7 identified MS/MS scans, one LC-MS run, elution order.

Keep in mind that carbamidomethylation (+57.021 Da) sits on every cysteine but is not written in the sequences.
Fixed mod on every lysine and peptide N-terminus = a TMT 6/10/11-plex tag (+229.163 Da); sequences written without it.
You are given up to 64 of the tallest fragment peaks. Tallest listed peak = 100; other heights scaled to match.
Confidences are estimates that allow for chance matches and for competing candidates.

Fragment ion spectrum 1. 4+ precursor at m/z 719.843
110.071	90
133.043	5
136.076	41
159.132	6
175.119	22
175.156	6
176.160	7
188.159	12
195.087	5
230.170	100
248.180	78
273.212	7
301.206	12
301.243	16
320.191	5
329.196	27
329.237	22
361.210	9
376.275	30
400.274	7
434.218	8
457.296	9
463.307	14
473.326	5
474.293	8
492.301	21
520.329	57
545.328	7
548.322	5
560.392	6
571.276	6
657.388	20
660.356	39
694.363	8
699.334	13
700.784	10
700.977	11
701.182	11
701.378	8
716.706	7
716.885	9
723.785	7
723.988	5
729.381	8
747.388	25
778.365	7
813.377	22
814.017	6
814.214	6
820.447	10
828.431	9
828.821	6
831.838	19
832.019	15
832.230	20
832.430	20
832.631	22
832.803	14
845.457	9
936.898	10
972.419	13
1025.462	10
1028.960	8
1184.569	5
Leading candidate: MLADSPPQDHSCCSGALYHGSK (confidence 99%)
PTMs: only the fixed ones
Identified fragments:
110.071	90	immonium H
133.043	5	immonium C(cam)
136.076	41	immonium Y
159.132	6	unknown
175.119	22	unknown
175.156	6	unknown
176.160	7	unknown
188.159	12	unknown
195.087	5	internal HG
230.170	100	tag ion
248.180	78	unknown
273.212	7	unknown
301.206	12	unknown
301.243	16	unknown
320.191	5	y4-H2O(2+)
329.196	27	y4(2+)
329.237	22	unknown
361.210	9	b1
376.275	30	y1
400.274	7	unknown
434.218	8	unknown
457.296	9	unknown
463.307	14	y2
473.326	5	unknown
474.293	8	b2
492.301	21	unknown
520.329	57	y3
545.328	7	b3
548.322	5	unknown
560.392	6	unknown
571.276	6	unknown
657.388	20	y4
660.356	39	b4
694.363	8	unknown
699.334	13	unknown
700.784	10	unknown
700.977	11	unknown
701.182	11	unknown
701.378	8	unknown
716.706	7	unknown
716.885	9	unknown
723.785	7	unknown
723.988	5	unknown
729.381	8	b5-H2O
747.388	25	b5
778.365	7	y12(2+)
813.377	22	unknown
814.017	6	unknown
814.214	6	unknown
820.447	10	y5
828.431	9	unknown
828.821	6	unknown
831.838	19	unknown
832.019	15	unknown
832.230	20	unknown
832.430	20	unknown
832.631	22	unknown
832.803	14	unknown
845.457	9	unknown
936.898	10	b15(2+)
972.419	13	b16(2+)
1025.462	10	unknown
1028.960	8	b17(2+)
1184.569	5	b9

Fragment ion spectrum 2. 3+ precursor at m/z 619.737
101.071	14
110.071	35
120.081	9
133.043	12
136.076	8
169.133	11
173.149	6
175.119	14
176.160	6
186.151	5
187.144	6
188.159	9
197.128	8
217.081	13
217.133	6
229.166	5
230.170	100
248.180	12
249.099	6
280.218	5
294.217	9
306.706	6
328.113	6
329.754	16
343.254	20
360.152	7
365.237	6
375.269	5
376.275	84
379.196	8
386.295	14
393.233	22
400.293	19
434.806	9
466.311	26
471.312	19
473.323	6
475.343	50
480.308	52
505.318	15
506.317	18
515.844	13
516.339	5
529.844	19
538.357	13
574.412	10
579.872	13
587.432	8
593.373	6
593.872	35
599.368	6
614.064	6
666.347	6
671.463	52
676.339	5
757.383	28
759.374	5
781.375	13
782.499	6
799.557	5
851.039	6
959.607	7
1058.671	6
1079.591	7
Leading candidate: KVICVQPVVK (confidence 99%)
PTMs: only the fixed ones
Identified fragments:
101.071	14	immonium Q
110.071	35	unknown
120.081	9	unknown
133.043	12	immonium C(cam)
136.076	8	unknown
169.133	11	unknown
173.149	6	unknown
175.119	14	unknown
176.160	6	unknown
186.151	5	unknown
187.144	6	unknown
188.159	9	unknown
197.128	8	unknown
217.081	13	unknown
217.133	6	unknown
229.166	5	unknown
230.170	100	tag ion
248.180	12	unknown
249.099	6	unknown
280.218	5	unknown
294.217	9	b1(2+)
306.706	6	unknown
328.113	6	unknown
329.754	16	unknown
343.254	20	unknown
360.152	7	unknown
365.237	6	unknown
375.269	5	unknown
376.275	84	y1
379.196	8	unknown
386.295	14	unknown
393.233	22	unknown
400.293	19	b3(2+)
434.806	9	unknown
466.311	26	unknown
471.312	19	unknown
473.323	6	unknown
475.343	50	y2
480.308	52	b4(2+)
505.318	15	unknown
506.317	18	unknown
515.844	13	unknown
516.339	5	unknown
529.844	19	b5(2+)
538.357	13	unknown
574.412	10	y3
579.872	13	unknown
587.432	8	b1
593.373	6	unknown
593.872	35	b6(2+)
599.368	6	unknown
614.064	6	parent-NH3(3+)
666.347	6	unknown
671.463	52	y4
676.339	5	unknown
757.383	28	unknown
759.374	5	unknown
781.375	13	unknown
782.499	6	y5-NH3
799.557	5	unknown
851.039	6	unknown
959.607	7	b4
1058.671	6	b5
1079.591	7	unknown

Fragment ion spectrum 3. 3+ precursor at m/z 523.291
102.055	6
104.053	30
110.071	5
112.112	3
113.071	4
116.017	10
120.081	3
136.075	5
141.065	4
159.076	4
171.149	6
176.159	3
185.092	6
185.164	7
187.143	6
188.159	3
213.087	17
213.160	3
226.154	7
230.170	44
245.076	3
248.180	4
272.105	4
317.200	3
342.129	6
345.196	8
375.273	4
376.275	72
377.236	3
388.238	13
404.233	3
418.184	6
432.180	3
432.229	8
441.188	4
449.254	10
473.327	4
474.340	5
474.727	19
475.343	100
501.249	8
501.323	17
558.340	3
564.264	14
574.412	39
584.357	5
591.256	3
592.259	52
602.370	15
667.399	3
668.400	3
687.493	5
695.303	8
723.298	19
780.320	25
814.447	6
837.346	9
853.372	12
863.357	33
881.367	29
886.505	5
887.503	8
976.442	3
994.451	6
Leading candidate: DSCMGTLVVK (confidence 99%)
PTMs: only the fixed ones
Identified fragments:
102.055	6	unknown
104.053	30	immonium M
110.071	5	unknown
112.112	3	unknown
113.071	4	unknown
116.017	10	unknown
120.081	3	unknown
136.075	5	unknown
141.065	4	internal GT-H2O
159.076	4	internal GT
171.149	6	unknown
176.159	3	unknown
185.092	6	unknown
185.164	7	internal LV-CO
187.143	6	unknown
188.159	3	unknown
213.087	17	unknown
213.160	3	internal LV
226.154	7	unknown
230.170	44	tag ion
245.076	3	unknown
248.180	4	unknown
272.105	4	unknown
317.200	3	a1
342.129	6	unknown
345.196	8	b1
375.273	4	unknown
376.275	72	y1
377.236	3	unknown
388.238	13	unknown
404.233	3	a2
418.184	6	unknown
432.180	3	unknown
432.229	8	b2
441.188	4	unknown
449.254	10	unknown
473.327	4	unknown
474.340	5	unknown
474.727	19	unknown
475.343	100	y2
501.249	8	unknown
501.323	17	unknown
558.340	3	unknown
564.264	14	a3
574.412	39	y3
584.357	5	unknown
591.256	3	unknown
592.259	52	b3
602.370	15	unknown
667.399	3	unknown
668.400	3	unknown
687.493	5	y4
695.303	8	a4
723.298	19	b4
780.320	25	b5
814.447	6	unknown
837.346	9	unknown
853.372	12	a6
863.357	33	b6-H2O
881.367	29	b6
886.505	5	unknown
887.503	8	unknown
976.442	3	b7-H2O
994.451	6	b7

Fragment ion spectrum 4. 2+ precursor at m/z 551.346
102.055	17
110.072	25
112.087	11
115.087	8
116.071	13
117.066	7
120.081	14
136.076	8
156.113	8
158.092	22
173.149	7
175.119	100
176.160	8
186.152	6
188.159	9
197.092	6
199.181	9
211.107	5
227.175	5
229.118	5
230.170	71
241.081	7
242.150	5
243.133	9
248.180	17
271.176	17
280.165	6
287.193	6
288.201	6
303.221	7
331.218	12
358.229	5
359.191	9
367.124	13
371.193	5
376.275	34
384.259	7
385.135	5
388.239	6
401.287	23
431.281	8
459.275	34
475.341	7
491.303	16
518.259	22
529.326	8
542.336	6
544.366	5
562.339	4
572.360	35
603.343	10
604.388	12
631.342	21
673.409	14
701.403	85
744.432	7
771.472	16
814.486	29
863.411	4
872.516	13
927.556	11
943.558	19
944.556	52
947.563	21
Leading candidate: TGALELLR (confidence 99%)
PTMs: only the fixed ones
Identified fragments:
102.055	17	immonium E
110.072	25	unknown
112.087	11	immonium R-NH3
115.087	8	unknown
116.071	13	unknown
117.066	7	unknown
120.081	14	unknown
136.076	8	unknown
156.113	8	unknown
158.092	22	y1-NH3
173.149	7	unknown
175.119	100	y1
176.160	8	unknown
186.152	6	unknown
188.159	9	unknown
197.092	6	unknown
199.181	9	internal LL-CO
211.107	5	unknown
227.175	5	internal LL
229.118	5	unknown
230.170	71	tag ion
241.081	7	unknown
242.150	5	internal GAL
243.133	9	internal LE
248.180	17	unknown
271.176	17	y2-NH3
280.165	6	unknown
287.193	6	unknown
288.201	6	y2
303.221	7	a1
331.218	12	b1
358.229	5	unknown
359.191	9	unknown
367.124	13	unknown
371.193	5	internal GALE
376.275	34	unknown
384.259	7	y3-NH3
385.135	5	unknown
388.239	6	b2
401.287	23	y3
431.281	8	a3
459.275	34	b3
475.341	7	unknown
491.303	16	unknown
518.259	22	unknown
529.326	8	unknown
542.336	6	parent-H2O(2+)
544.366	5	a4
562.339	4	unknown
572.360	35	b4
603.343	10	unknown
604.388	12	unknown
631.342	21	unknown
673.409	14	a5
701.403	85	b5
744.432	7	unknown
771.472	16	y7
814.486	29	b6
863.411	4	unknown
872.516	13	unknown
927.556	11	unknown
943.558	19	unknown
944.556	52	unknown
947.563	21	unknown

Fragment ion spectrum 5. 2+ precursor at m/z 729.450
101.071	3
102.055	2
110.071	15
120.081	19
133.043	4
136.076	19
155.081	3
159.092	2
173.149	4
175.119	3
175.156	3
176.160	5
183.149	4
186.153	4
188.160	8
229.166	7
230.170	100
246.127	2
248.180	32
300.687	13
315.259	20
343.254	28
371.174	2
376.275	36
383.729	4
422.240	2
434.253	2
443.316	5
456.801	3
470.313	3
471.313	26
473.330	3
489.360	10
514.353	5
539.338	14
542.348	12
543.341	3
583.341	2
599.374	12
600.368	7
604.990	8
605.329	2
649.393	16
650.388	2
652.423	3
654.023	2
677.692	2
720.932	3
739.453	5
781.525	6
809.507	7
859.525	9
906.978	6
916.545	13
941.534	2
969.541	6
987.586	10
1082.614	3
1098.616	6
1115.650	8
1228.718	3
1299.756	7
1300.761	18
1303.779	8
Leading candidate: IQAGPICIK (confidence 99%)
PTMs: only the fixed ones
Identified fragments:
101.071	3	immonium Q
102.055	2	unknown
110.071	15	unknown
120.081	19	unknown
133.043	4	immonium C(cam)
136.076	19	unknown
155.081	3	unknown
159.092	2	unknown
173.149	4	unknown
175.119	3	unknown
175.156	3	unknown
176.160	5	unknown
183.149	4	unknown
186.153	4	unknown
188.160	8	unknown
229.166	7	unknown
230.170	100	tag ion
246.127	2	unknown
248.180	32	unknown
300.687	13	unknown
315.259	20	a1
343.254	28	b1
371.174	2	internal PIC
376.275	36	y1
383.729	4	unknown
422.240	2	unknown
434.253	2	unknown
443.316	5	a2
456.801	3	unknown
470.313	3	unknown
471.313	26	b2
473.330	3	unknown
489.360	10	y2
514.353	5	a3
539.338	14	unknown
542.348	12	b3
543.341	3	unknown
583.341	2	unknown
599.374	12	b4
600.368	7	unknown
604.990	8	unknown
605.329	2	unknown
649.393	16	y3
650.388	2	unknown
652.423	3	unknown
654.023	2	unknown
677.692	2	unknown
720.932	3	parent-NH3(2+)
739.453	5	unknown
781.525	6	unknown
809.507	7	b6
859.525	9	y5
906.978	6	unknown
916.545	13	y6
941.534	2	unknown
969.541	6	b7
987.586	10	y7
1082.614	3	b8
1098.616	6	y8-NH3
1115.650	8	y8
1228.718	3	unknown
1299.756	7	unknown
1300.761	18	unknown
1303.779	8	unknown

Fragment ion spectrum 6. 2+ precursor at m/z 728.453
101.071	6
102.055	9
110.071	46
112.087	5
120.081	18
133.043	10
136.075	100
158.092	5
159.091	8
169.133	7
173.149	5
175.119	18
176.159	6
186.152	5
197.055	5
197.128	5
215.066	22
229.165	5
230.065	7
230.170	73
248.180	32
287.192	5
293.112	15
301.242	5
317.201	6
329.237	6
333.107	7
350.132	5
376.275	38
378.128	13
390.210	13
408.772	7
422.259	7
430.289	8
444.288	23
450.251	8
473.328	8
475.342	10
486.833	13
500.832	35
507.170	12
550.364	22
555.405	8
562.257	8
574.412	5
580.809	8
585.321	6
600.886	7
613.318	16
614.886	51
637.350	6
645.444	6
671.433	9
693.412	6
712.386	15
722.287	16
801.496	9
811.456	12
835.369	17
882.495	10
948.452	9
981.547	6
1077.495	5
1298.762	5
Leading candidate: GYYVVAVVK (confidence 99%)
PTMs: only the fixed ones
Identified fragments:
101.071	6	unknown
102.055	9	unknown
110.071	46	unknown
112.087	5	unknown
120.081	18	unknown
133.043	10	unknown
136.075	100	immonium Y
158.092	5	unknown
159.091	8	unknown
169.133	7	unknown
173.149	5	unknown
175.119	18	unknown
176.159	6	unknown
186.152	5	unknown
197.055	5	unknown
197.128	5	unknown
215.066	22	unknown
229.165	5	unknown
230.065	7	unknown
230.170	73	tag ion
248.180	32	unknown
287.192	5	b1
293.112	15	unknown
301.242	5	unknown
317.201	6	unknown
329.237	6	unknown
333.107	7	unknown
350.132	5	unknown
376.275	38	y1
378.128	13	unknown
390.210	13	unknown
408.772	7	unknown
422.259	7	a2
430.289	8	unknown
444.288	23	unknown
450.251	8	b2
473.328	8	unknown
475.342	10	y2
486.833	13	unknown
500.832	35	unknown
507.170	12	unknown
550.364	22	unknown
555.405	8	unknown
562.257	8	unknown
574.412	5	y3
580.809	8	unknown
585.321	6	a3
600.886	7	unknown
613.318	16	b3
614.886	51	unknown
637.350	6	unknown
645.444	6	y4
671.433	9	unknown
693.412	6	unknown
712.386	15	b4
722.287	16	unknown
801.496	9	unknown
811.456	12	b5
835.369	17	unknown
882.495	10	b6
948.452	9	unknown
981.547	6	b7
1077.495	5	unknown
1298.762	5	unknown

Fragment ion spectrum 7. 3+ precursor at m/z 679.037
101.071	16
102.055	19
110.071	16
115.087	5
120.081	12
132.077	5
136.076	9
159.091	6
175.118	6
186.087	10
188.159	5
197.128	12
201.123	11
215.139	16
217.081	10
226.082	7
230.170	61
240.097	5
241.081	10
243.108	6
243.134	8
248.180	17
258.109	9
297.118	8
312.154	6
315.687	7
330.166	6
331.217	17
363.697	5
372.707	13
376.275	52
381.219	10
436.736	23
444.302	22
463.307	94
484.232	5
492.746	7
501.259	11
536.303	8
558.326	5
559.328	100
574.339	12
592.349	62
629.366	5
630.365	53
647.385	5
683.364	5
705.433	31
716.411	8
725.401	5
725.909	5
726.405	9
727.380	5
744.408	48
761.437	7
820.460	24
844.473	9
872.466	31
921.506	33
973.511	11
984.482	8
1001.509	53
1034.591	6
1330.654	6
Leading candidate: TLDANQEITDLESK (confidence 99%)
PTMs: only the fixed ones
Identified fragments:
101.071	16	immonium Q
102.055	19	immonium E
110.071	16	unknown
115.087	5	unknown
120.081	12	unknown
132.077	5	unknown
136.076	9	unknown
159.091	6	unknown
175.118	6	unknown
186.087	10	internal AN
188.159	5	unknown
197.128	12	internal IT-H2O
201.123	11	unknown
215.139	16	internal IT
217.081	10	internal TD
226.082	7	unknown
230.170	61	tag ion
240.097	5	internal QE-H2O
241.081	10	unknown
243.108	6	internal NQ
243.134	8	internal EI
248.180	17	unknown
258.109	9	internal QE
297.118	8	unknown
312.154	6	internal ITD-H2O
315.687	7	unknown
330.166	6	internal ITD
331.217	17	b1
363.697	5	unknown
372.707	13	unknown
376.275	52	y1
381.219	10	unknown
436.736	23	unknown
444.302	22	b2
463.307	94	y2
484.232	5	unknown
492.746	7	unknown
501.259	11	unknown
536.303	8	unknown
558.326	5	unknown
559.328	100	b3
574.339	12	y3-H2O
592.349	62	y3
629.366	5	unknown
630.365	53	b4
647.385	5	unknown
683.364	5	unknown
705.433	31	y4
716.411	8	a5
725.401	5	unknown
725.909	5	unknown
726.405	9	unknown
727.380	5	b5-NH3
744.408	48	b5
761.437	7	unknown
820.460	24	y5
844.473	9	a6
872.466	31	b6
921.506	33	y6
973.511	11	a7
984.482	8	b7-NH3
1001.509	53	b7
1034.591	6	y7
1330.654	6	unknown

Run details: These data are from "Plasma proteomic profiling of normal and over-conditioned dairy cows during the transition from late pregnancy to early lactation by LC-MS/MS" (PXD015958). Taxonomy: Bos taurus. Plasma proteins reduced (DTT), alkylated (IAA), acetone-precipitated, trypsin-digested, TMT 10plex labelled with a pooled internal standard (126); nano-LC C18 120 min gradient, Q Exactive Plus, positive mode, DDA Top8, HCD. Conditions of this sample: strain: Holstein; material: blood plasma. Proteolytic enzyme: trypsin. Acquisition instrument: Q Exactive Plus.